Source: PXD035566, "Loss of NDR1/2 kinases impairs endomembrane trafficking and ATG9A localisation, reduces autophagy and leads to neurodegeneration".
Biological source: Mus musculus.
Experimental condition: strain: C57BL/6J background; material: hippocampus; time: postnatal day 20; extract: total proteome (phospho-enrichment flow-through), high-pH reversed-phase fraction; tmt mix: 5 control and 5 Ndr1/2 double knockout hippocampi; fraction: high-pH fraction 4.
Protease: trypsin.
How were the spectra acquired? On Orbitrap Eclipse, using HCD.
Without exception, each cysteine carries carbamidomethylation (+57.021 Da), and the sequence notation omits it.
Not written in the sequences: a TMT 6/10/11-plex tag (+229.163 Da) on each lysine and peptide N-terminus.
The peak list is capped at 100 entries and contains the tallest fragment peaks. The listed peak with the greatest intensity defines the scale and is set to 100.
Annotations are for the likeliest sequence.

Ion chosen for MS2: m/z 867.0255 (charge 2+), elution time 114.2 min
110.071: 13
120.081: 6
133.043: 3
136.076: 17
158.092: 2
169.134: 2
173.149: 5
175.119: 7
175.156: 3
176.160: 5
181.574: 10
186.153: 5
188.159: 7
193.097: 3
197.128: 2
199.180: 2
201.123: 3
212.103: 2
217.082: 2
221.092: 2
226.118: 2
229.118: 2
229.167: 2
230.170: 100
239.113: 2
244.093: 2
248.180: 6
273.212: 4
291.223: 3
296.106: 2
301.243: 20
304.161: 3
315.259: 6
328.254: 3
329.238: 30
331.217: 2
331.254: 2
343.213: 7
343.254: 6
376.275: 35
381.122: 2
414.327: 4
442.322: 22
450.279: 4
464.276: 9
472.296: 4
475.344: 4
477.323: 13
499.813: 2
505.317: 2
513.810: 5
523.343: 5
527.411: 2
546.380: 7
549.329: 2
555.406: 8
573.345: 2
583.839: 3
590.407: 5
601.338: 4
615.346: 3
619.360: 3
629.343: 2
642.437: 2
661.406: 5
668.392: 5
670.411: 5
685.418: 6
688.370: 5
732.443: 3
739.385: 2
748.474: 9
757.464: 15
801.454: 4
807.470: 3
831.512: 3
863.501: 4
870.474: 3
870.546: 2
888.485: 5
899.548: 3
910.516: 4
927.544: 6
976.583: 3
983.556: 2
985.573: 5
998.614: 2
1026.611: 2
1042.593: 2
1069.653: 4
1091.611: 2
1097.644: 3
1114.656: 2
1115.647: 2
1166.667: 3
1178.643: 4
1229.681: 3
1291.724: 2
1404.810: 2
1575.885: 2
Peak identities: 376.28 y1, 477.32 y2, 590.41 y3, 748.47 y5, 863.50 y6, 976.58 y7, 1091.61 y8, 1178.64 y9, 1291.72 y10, 1404.81 y11, 329.24 b1, 442.32 b2, 555.41 b3, 642.44 b4, 757.46 b5, 870.55 b6, 985.57 b7, 1042.59 b8, 301.24 a1, 414.33 a2, 527.41 a3, 230.17 cleaved tag
Best candidate: VIISDIDGTITK
Confidence: high
Other contenders: none close
Chemical formula: C72[13C]8H139N15[15N]2O24; Monoisotopic mass: 1732.0388 Da; Error: -1.4 ppm; Matched intensity: 49%; Bonds covered: 11 of 11; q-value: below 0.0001; Protein: Phosphatidate phosphatase LPIN2 (Lpin2, Q99PI5); Taxon: Mus musculus; Observed mass: 1732.036 Da; Stretches of unproven order: none
Likely interfering peptide: IRADIEVACYGYEGIDAVK, charge 3, m/z 867.46; its peaks: 475.34 y2, 546.38 y3, 661.41 y4, 685.42 b4, 831.51 y6, 927.54 b6, 1026.61 b7, 1097.64 b8